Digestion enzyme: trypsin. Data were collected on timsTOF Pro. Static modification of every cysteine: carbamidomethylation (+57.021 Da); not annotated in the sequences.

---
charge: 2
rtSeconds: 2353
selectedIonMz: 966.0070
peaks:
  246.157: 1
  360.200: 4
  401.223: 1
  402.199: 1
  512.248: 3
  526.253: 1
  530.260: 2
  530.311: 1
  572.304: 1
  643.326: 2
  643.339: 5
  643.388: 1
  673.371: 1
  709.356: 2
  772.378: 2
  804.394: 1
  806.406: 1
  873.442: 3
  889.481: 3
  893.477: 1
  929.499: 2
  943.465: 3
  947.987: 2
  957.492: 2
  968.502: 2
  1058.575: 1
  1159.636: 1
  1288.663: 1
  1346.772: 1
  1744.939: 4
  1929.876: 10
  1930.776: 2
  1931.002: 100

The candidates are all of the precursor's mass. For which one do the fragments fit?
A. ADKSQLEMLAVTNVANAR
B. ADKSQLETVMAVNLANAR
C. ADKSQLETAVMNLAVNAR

C
Tally of matched b and y ions: 10 for A, 11 for B and 13 for C.

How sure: confident, 99%
Peak assignments: y2 (246.157); y3 (360.200); b4 (402.199); b5-H2O (512.248); b5 (530.260); y5 (530.311); b6 (643.339); y6 (643.388); b7 (772.378); b8 (873.442); precursor-NH3^2 (957.492); y10 (1058.575); y11 (1159.636); y12 (1288.663); y16 (1744.939); precursor (1931.002)